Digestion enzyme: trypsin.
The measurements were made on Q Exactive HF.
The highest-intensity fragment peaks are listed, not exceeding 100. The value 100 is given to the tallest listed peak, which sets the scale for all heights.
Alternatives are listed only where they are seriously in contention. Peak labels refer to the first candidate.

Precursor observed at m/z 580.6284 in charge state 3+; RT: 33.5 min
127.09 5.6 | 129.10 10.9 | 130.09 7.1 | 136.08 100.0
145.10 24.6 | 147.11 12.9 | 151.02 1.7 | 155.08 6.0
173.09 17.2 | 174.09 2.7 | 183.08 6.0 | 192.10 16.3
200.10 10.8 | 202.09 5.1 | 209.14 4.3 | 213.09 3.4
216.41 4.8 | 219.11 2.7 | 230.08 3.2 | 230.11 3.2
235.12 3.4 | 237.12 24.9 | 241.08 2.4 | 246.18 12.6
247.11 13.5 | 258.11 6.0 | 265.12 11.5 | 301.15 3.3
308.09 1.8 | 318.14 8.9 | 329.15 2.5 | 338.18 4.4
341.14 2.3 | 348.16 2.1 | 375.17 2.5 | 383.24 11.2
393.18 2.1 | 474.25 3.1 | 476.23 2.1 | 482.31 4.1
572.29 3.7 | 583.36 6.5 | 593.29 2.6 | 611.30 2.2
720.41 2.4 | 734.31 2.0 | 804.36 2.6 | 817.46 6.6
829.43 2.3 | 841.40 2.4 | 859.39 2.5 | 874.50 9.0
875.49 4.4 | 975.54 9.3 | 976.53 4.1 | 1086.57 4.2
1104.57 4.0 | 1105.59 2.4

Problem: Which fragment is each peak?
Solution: 129.10 = y_1-H2O+, 130.09 = y_1-NH3+, 136.08 = Y immonium, 145.10 = a_2+, 147.11 = y_1+, 155.08 = b_2-H2O+, 173.09 = b_2+, 200.10 = internal AQ, 230.11 = internal QE-CO, 235.12 = internal PH, 237.12 = internal TY-CO, 246.18 = y_2+, 247.11 = internal TY-H2O, 258.11 = internal QE, 265.12 = internal TY, 301.15 = internal TAQ, 318.14 = b_3-H2O+, 329.15 = internal AQE, 338.18 = internal HTV, 383.24 = y_3+, 393.18 = internal TGPH, 482.31 = y_4+, 572.29 = internal PHTVH, 583.36 = y_5+, 720.41 = y_6+, 817.46 = y_7+, 975.54 = y_9+, 1086.57 = y_10-H2O+

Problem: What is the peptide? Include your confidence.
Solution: ATYTAQETGPHTVHVK, very high

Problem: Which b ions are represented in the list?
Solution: b2.

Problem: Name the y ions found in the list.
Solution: y1, y2, y3, y4, y5, y6, y7 and y9.

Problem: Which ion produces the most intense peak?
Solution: The peak at m/z 136.08 is the ion Y immonium, which here means the immonium ion of tyrosine.